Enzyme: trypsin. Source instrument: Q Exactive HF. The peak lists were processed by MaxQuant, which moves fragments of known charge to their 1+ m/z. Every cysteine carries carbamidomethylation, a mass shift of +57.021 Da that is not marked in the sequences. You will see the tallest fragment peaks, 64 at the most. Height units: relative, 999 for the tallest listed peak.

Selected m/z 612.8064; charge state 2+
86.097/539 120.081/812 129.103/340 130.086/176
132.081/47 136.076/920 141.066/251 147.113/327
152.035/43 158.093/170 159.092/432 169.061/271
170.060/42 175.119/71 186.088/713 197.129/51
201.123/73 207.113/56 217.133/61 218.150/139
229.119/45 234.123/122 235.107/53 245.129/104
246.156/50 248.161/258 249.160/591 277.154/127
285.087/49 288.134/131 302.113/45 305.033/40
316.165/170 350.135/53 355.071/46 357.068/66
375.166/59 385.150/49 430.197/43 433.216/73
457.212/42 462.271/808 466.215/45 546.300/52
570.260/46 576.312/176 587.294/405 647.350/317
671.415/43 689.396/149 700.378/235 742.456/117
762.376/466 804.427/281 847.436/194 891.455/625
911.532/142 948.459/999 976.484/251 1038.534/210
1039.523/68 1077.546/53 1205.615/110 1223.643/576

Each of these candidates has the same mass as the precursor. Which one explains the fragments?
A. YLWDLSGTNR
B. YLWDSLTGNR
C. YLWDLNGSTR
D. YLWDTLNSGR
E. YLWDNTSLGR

D (YLWDTLNSGR). b and y ions that find a matching peak: 5 for A, 5 for B, 5 for C, 7 for D and 5 for E.

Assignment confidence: 95%
Assigned peaks:
- 86.097: Imm-L/I
- 136.076: Imm-Y
- 158.093: y1-NH3
- 159.092: Imm-W
- 175.119: y1
- 249.160: a2
- 277.154: b2
- 433.216: y4
- 466.215: y8-NH3++
- 546.300: y5
- 647.350: y6
- 762.376: y7
- 948.459: y8
Probable second peptide in the scan: ANFSDLNPFAK, 2+, precursor 612.31. Ions: y1 147.113, b2 186.088, y2 218.150, y4 462.271, y5 576.312, y6 689.396, y7 804.427, y8 891.455, y9 1038.534